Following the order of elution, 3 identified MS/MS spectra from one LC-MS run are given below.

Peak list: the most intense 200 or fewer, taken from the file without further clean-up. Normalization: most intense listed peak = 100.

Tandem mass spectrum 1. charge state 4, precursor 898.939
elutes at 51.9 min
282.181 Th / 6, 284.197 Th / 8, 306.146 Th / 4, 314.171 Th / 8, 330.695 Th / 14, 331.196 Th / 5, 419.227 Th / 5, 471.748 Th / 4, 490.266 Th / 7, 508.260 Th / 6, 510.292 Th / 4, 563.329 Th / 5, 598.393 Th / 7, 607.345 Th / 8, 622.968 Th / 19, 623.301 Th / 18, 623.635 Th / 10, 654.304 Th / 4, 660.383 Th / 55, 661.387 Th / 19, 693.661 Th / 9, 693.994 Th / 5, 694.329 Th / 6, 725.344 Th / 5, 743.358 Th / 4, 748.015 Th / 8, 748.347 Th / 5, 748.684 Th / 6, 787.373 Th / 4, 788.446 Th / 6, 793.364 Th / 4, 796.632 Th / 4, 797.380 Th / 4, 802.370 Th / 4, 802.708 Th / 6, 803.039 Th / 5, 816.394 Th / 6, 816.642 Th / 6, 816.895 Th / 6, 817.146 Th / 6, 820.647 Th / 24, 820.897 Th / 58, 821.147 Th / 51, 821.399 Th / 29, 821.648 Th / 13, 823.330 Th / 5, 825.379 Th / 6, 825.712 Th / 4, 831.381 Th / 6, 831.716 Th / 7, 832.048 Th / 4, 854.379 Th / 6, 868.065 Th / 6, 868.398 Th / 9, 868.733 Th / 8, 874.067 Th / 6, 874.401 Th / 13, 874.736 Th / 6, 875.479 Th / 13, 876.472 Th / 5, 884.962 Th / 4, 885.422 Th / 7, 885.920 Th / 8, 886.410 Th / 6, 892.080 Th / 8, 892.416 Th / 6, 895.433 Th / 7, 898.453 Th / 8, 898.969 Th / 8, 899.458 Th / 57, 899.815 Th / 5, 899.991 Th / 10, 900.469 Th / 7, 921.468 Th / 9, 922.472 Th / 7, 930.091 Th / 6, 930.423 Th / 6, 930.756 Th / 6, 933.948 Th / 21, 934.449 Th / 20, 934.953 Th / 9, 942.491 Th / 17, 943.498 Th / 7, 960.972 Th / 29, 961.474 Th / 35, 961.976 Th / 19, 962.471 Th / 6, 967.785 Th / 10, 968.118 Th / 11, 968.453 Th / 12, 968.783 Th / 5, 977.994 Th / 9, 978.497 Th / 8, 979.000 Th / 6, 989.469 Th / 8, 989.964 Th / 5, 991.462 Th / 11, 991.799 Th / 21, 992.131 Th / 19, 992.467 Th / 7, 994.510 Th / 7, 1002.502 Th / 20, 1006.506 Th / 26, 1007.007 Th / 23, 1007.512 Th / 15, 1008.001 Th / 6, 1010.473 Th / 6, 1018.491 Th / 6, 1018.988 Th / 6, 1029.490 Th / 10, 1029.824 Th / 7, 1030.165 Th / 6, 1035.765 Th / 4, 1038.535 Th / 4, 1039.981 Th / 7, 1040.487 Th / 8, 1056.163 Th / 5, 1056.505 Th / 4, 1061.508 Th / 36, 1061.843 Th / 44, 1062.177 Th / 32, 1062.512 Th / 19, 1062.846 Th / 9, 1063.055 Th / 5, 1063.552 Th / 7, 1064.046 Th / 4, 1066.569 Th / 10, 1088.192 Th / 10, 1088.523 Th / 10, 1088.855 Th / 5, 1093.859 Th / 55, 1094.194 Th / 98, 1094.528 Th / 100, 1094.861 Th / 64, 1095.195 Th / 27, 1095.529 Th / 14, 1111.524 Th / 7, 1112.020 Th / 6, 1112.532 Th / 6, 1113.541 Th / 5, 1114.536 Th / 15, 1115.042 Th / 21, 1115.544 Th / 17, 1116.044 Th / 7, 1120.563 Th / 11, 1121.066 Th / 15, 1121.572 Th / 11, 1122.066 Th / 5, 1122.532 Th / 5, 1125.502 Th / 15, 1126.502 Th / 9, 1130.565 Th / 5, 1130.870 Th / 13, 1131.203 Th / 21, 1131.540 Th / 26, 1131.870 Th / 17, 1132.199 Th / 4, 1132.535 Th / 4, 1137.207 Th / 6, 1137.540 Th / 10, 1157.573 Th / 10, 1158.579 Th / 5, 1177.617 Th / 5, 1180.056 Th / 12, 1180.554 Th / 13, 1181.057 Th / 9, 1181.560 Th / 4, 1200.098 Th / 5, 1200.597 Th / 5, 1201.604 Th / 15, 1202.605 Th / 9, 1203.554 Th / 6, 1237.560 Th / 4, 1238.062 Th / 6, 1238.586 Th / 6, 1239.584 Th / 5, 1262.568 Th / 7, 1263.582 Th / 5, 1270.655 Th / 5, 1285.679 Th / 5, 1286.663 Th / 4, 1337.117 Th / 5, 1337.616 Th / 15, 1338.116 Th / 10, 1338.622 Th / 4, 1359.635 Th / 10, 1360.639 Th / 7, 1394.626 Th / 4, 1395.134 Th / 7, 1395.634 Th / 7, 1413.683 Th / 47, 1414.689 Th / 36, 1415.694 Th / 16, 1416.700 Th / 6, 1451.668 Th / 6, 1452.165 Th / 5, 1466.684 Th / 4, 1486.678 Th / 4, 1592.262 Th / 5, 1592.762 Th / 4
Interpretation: AIEPPLALDGAADHWDHRVDPDYYSQPGALFR [99%]
Identified fragments: {"563.329": "y5", "660.383": "y6", "330.695": "y6++", "788.446": "y7", "875.479": "y8", "1038.535": "y9", "1201.604": "y10", "1413.683": "y12", "960.972": "y16++", "1018.491": "y17++", "1111.524": "y18++", "1180.056": "y19++", "1237.560": "y20++", "825.379": "y20+++", "1337.117": "y23++", "1394.626": "y24++", "930.091": "y24+++", "967.785": "y25+++", "1486.678": "y26++", "991.462": "y26+++", "1061.508": "y28+++", "1093.859": "y29+++", "820.647": "y29++++", "314.171": "b3", "1359.635": "b24++", "490.266": "b5-H2O", "282.181": "int(PLA)", "508.260": "int(DHRV)", "510.292": "int(PLALD)", "607.345": "int(PPLALD)", "331.196": "y6++ iso1", "661.387": "y6 iso1", "820.897": "y29++++ iso1", "821.147": "y29++++ iso2", "821.399": "y29++++ iso3", "825.712": "y20+++ iso1", "930.423": "y24+++ iso1", "930.756": "y24+++ iso2", "961.474": "y16++ iso1", "961.976": "y16++ iso2", "962.471": "y16++ iso3", "968.118": "y25+++ iso1", "968.453": "y25+++ iso2", "968.783": "y25+++ iso3", "991.799": "y26+++ iso1", "992.131": "y26+++ iso2", "992.467": "y26+++ iso3", "1018.988": "y17++ iso1", "1061.843": "y28+++ iso1", "1062.177": "y28+++ iso2", "1062.512": "y28+++ iso3", "1094.194": "y29+++ iso1", "1094.528": "y29+++ iso2", "1094.861": "y29+++ iso3", "1112.020": "y18++ iso1", "1180.554": "y19++ iso1", "1181.057": "y19++ iso2", "1181.560": "y19++ iso3", "1202.605": "y10 iso1", "1238.062": "y20++ iso1", "1337.616": "y23++ iso1", "1338.116": "y23++ iso2", "1338.622": "y23++ iso3", "1395.134": "y24++ iso1", "1395.634": "y24++ iso2", "1414.689": "y12 iso1", "1415.694": "y12 iso2", "1416.700": "y12 iso3"}

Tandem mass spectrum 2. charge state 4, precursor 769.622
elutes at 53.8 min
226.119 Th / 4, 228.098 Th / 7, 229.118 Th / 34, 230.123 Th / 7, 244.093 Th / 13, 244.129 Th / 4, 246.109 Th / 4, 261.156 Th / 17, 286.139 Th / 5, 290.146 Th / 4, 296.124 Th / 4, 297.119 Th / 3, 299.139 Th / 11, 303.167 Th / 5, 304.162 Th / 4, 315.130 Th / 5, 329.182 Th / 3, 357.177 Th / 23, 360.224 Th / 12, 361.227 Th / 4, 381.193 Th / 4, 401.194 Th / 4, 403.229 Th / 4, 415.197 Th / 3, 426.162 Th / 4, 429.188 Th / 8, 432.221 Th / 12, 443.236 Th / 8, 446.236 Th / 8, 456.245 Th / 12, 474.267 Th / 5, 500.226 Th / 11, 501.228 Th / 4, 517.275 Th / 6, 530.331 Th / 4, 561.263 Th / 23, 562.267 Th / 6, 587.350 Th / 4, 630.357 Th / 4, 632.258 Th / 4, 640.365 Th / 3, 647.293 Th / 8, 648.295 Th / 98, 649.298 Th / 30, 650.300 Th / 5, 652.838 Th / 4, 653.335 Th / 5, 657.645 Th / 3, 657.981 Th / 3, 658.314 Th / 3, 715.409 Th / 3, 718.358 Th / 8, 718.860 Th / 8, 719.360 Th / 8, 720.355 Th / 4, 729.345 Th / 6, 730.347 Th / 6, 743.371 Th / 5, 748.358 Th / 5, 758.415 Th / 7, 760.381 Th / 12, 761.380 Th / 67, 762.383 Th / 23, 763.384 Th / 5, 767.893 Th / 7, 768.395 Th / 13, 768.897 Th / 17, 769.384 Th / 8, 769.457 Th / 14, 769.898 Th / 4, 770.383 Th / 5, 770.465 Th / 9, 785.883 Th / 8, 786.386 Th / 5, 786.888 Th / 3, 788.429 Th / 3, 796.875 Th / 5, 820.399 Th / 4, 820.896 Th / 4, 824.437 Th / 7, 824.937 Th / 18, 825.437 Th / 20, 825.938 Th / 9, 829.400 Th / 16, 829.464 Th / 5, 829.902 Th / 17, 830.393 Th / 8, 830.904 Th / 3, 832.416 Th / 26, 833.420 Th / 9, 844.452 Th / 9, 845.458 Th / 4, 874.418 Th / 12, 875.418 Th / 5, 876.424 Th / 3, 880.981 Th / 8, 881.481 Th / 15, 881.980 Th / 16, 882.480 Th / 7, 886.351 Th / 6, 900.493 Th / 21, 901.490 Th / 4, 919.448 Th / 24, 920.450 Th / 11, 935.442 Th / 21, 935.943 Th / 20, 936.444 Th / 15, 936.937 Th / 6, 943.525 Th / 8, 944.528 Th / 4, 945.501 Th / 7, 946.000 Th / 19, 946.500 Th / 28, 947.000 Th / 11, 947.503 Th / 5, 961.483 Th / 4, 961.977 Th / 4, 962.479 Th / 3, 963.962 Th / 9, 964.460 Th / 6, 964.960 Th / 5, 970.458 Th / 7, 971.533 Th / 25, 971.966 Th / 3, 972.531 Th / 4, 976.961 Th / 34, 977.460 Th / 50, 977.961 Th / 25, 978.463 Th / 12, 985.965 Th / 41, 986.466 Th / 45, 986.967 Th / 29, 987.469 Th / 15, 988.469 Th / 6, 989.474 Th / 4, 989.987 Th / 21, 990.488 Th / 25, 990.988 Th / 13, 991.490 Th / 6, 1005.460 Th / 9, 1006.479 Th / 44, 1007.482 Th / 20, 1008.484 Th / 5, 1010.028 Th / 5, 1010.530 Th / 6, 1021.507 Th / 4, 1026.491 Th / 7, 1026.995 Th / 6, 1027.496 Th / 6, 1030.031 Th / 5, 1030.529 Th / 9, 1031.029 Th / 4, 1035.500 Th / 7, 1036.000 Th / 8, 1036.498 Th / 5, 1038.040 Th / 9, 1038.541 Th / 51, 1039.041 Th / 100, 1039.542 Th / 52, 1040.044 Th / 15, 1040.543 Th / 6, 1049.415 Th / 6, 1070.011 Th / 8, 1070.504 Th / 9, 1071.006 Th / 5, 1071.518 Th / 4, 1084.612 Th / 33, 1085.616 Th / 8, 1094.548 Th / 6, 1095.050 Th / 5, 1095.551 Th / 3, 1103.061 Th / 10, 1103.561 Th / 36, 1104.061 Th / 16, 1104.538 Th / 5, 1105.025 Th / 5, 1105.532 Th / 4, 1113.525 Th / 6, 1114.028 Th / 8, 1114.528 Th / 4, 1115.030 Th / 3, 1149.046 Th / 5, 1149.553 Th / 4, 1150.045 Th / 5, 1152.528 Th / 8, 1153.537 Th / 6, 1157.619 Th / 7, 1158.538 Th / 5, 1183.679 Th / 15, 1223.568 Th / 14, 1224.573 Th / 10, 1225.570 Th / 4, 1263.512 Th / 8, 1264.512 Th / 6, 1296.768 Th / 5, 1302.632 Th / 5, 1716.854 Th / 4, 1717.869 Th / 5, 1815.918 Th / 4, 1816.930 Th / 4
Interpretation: GYAHAFINMFAPHLSPDTVSSALSEQER [99%]
Identified fragments: {"304.162": "y2", "432.221": "y3", "561.263": "y4", "648.295": "y5", "761.380": "y6", "381.193": "y6++", "832.416": "y7", "919.448": "y8", "1006.479": "y9", "429.188": "b4", "500.226": "b5", "647.293": "b6", "760.381": "b7", "874.418": "b8", "1005.460": "b9", "1152.528": "b10", "1223.568": "b11", "729.345": "b13++", "785.883": "b14++", "829.400": "b15++", "935.442": "b17++", "985.965": "b18++", "657.645": "b18+++", "1035.500": "b19++", "415.197": "y3-NH3", "743.371": "y6-H2O", "820.399": "b15-H2O++", "976.961": "b18-H2O++", "977.460": "b18-NH3++", "1026.491": "b19-H2O++", "1070.011": "b20-H2O++", "1113.525": "b21-H2O++", "1149.046": "b22-H2O++", "401.194": "a4", "228.098": "int(SSA-H2O)", "246.109": "int(SSA)", "501.228": "b5 iso1", "562.267": "y4 iso1", "649.298": "y5 iso1", "650.300": "y5 iso2", "657.981": "b18+++ iso1", "658.314": "b18+++ iso2", "762.383": "y6 iso1", "763.384": "y6 iso2", "786.386": "b14++ iso1", "786.888": "b14++ iso2", "820.896": "b15-H2O++ iso1", "829.902": "b15++ iso1", "833.420": "y7 iso1", "875.418": "b8 iso1", "876.424": "b8 iso2", "920.450": "y8 iso1", "935.943": "b17++ iso1", "936.444": "b17++ iso2", "936.937": "b17++ iso3", "977.961": "b18-NH3++ iso1", "978.463": "b18-NH3++ iso2", "986.466": "b18++ iso1", "986.967": "b18++ iso2", "987.469": "b18++ iso3", "1007.482": "y9 iso1", "1008.484": "y9 iso2", "1026.995": "b19-H2O++ iso1", "1027.496": "b19-H2O++ iso2", "1036.000": "b19++ iso1", "1036.498": "b19++ iso2", "1070.504": "b20-H2O++ iso1", "1071.006": "b20-H2O++ iso2", "1114.028": "b21-H2O++ iso1", "1114.528": "b21-H2O++ iso2", "1115.030": "b21-H2O++ iso3", "1149.553": "b22-H2O++ iso1", "1153.537": "b10 iso1", "1224.573": "b11 iso1", "1225.570": "b11 iso2"}

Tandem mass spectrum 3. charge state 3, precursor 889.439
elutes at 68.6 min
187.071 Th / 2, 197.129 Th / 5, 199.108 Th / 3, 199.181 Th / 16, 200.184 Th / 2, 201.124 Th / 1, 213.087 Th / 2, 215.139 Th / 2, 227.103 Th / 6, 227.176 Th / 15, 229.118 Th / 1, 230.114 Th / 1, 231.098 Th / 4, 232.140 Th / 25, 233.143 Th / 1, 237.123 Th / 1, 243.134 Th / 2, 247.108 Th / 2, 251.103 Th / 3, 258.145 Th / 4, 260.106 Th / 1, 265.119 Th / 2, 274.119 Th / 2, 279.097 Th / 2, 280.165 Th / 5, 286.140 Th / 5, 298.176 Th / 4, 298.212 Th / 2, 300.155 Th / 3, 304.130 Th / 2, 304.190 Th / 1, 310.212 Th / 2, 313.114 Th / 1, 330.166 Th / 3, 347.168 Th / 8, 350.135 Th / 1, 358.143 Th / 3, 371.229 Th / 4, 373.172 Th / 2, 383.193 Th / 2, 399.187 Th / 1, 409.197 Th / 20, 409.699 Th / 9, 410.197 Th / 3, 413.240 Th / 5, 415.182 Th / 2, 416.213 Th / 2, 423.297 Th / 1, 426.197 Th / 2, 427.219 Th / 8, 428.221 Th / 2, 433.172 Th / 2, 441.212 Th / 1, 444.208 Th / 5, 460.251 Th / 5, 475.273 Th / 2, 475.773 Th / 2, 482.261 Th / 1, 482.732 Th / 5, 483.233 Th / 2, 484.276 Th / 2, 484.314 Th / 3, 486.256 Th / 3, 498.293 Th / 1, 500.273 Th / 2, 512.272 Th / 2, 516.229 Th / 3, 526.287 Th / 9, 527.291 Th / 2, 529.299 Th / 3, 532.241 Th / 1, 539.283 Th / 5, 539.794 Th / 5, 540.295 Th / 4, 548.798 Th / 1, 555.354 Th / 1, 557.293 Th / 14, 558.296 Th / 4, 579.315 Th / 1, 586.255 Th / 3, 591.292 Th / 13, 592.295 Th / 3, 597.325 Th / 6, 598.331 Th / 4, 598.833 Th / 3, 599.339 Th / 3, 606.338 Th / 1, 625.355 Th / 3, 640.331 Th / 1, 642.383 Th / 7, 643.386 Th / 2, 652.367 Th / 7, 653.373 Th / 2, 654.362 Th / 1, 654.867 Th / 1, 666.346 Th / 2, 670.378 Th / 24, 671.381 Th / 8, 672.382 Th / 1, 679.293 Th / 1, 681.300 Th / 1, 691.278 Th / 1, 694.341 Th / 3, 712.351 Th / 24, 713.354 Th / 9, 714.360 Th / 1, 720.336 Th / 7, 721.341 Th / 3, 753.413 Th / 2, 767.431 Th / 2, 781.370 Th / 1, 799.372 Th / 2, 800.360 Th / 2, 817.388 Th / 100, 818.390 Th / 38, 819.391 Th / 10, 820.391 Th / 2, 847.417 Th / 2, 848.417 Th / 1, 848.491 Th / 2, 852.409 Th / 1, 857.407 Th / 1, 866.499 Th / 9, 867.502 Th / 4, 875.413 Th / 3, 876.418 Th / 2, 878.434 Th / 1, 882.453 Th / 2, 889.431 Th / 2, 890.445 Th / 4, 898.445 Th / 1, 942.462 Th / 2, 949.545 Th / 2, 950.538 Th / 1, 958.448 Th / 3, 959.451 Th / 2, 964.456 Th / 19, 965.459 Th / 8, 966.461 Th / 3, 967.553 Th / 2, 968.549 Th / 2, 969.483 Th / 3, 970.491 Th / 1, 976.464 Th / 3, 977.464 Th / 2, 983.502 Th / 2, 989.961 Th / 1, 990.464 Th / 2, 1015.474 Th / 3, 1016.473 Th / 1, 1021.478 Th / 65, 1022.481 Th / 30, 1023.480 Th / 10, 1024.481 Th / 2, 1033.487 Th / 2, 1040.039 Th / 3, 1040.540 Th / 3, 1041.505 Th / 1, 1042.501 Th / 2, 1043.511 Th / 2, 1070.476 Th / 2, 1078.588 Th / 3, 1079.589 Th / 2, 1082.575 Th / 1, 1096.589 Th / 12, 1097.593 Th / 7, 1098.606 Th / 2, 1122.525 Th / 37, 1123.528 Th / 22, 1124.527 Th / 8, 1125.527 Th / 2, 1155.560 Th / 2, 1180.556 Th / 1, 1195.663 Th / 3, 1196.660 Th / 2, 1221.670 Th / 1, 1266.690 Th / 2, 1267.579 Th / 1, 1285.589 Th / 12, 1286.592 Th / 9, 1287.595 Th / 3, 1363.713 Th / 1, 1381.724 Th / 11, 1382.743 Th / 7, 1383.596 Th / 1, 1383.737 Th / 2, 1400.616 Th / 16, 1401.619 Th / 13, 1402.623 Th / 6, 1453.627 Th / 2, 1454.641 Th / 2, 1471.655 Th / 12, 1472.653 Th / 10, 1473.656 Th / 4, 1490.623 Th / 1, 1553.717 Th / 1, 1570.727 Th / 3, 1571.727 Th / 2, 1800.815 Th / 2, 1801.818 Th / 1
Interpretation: LLADSGLPVTEVADYTGFPEMLDGR [99%]
Identified fragments: {"232.140": "y2", "347.168": "y3", "460.251": "y4", "591.292": "y5", "720.336": "y6", "817.388": "y7", "409.197": "y7++", "964.456": "y8", "482.732": "y8++", "1021.478": "y9", "1122.525": "y10", "1285.589": "y11", "1400.616": "y12", "1471.655": "y13", "1570.727": "y14", "1800.815": "y16", "227.176": "b2", "298.212": "b3", "413.240": "b4", "500.273": "b5", "557.293": "b6", "670.378": "b7", "767.431": "b8", "866.499": "b9", "967.553": "b10", "1096.589": "b11", "1195.663": "b12", "1266.690": "b13", "1381.724": "b14", "799.372": "y7-H2O", "800.360": "y7-NH3", "1267.579": "y11-H2O", "1383.596": "y12-NH3", "989.961": "y18-H2O++", "990.464": "y18-NH3++", "482.261": "b5-H2O", "539.283": "b6-H2O", "652.367": "b7-H2O", "848.491": "b9-H2O", "949.545": "b10-H2O", "1078.588": "b11-H2O", "1363.713": "b14-H2O", "199.181": "a2", "529.299": "a6", "642.383": "a7", "187.071": "int(AD)", "197.129": "int(PV)", "199.108": "int(PE-CO)", "201.124": "int(VT)", "213.087": "int(TE-H2O)", "227.103": "int(PE)", "229.118": "int(EV)", "231.098": "int(TE)", "237.123": "int(YT-CO)", "247.108": "int(YT-H2O)", "251.103": "int(DY-CO)", "258.145": "int(SGL)", "265.119": "int(YT)", "279.097": "int(DY)", "280.165": "int(PVT-H2O)", "286.140": "int(VAD)", "298.176": "int(PVT)", "300.155": "int(LAD)", "310.212": "int(LPV)", "330.166": "int(VTE)", "350.135": "int(ADY)", "358.143": "int(PEM)", "373.172": "int(DSGL)", "415.182": "int(EVAD)", "427.219": "int(PVTE)", "526.287": "int(PVTEV)", "586.255": "int(PEMLD)", "597.325": "int(PVTEVA)", "200.184": "a2 iso1", "233.143": "y2 iso1", "409.699": "y7++ iso1", "410.197": "y7++ iso2", "428.221": "int(PVTE) iso1", "483.233": "y8++ iso1", "527.291": "int(PVTEV) iso1", "558.296": "b6 iso1", "592.295": "y5 iso1", "598.331": "int(PVTEVA) iso1", "599.339": "int(PVTEVA) iso2", "643.386": "a7 iso1", "653.373": "b7-H2O iso1", "671.381": "b7 iso1", "672.382": "b7 iso2", "721.341": "y6 iso1", "818.390": "y7 iso1", "819.391": "y7 iso2", "820.391": "y7 iso3", "867.502": "b9 iso1", "965.459": "y8 iso1", "966.461": "y8 iso2", "968.549": "b10 iso1", "1022.481": "y9 iso1", "1023.480": "y9 iso2", "1024.481": "y9 iso3", "1079.589": "b11-H2O iso1", "1097.593": "b11 iso1", "1098.606": "b11 iso2", "1123.528": "y10 iso1", "1124.527": "y10 iso2", "1125.527": "y10 iso3", "1196.660": "b12 iso1", "1286.592": "y11 iso1", "1287.595": "y11 iso2", "1401.619": "y12 iso1", "1402.623": "y12 iso2", "1472.653": "y13 iso1", "1473.656": "y13 iso2", "1571.727": "y14 iso1", "1801.818": "y16 iso1"}

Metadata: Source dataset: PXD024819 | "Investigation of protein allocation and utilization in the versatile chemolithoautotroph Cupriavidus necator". Source species: Cupriavidus necator H16. Experimental condition: strain: H16 (DSM 428); genome: GCA_000009285.2; material: whole cells; setting: chemostat steady state; medium: minimal medium, ammonium limitation (fructose carbon source); dilution rate: 0.25 per hour. Peptides were produced with trypsin as the protease. Mass spectrometer: Q Exactive HF. Fragmentation method: HCD.